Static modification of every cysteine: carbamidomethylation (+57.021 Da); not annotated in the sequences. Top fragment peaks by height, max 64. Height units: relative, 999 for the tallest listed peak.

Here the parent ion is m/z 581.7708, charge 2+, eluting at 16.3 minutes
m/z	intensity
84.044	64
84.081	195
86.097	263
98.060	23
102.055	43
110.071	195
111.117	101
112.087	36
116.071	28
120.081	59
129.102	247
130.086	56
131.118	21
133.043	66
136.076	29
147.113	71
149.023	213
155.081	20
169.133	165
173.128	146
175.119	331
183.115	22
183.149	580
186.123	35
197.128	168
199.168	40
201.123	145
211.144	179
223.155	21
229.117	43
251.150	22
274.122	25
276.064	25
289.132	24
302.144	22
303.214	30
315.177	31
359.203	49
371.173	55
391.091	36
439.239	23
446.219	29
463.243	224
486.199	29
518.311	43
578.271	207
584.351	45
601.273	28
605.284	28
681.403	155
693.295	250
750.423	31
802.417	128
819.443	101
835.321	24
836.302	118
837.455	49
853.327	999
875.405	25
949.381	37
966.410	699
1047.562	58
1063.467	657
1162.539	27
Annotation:
853.327 y6
966.410 y7
1063.467 y8
183.149 PL-CO internal
175.119 y1
86.097 immonium L/I
693.295 y5
463.243 y3
578.271 y4
84.081 immonium K-NH3
211.144 PL internal
197.128 b2
169.133 a2
836.302 y6-NH3
133.043 immonium C(cam)
371.173 PLC internal
949.381 y7-NH3
391.091 CDD internal
112.087 immonium R-NH3
303.214 y2
486.199 b8-NH3 2+
446.219 y3-NH3
1162.539 precursor
276.064 CD internal
274.122 LC internal
289.132 CK internal
835.321 y6-H2O
First choice: VPLCDDCKR
Confidence in the match: 0.99
Formula: C46H79N15O16S2; Calculated mass: 1161.5271 Da; Precursor mass error: -0.0 ppm; Share of listed intensity explained: 69%; Bonds covered: 8 of 8; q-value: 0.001; From protein: Saposin containing protein (G4LVS4); Location: 130-138; Protein's organism: Schistosoma mansoni; Measured neutral mass: 1161.527 Da

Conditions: The sample was obtained from Schistosoma mansoni. Conditions of this sample: material: male head; time: adult, 45 days after mouse infection; sex: male. Protein cleavage by trypsin.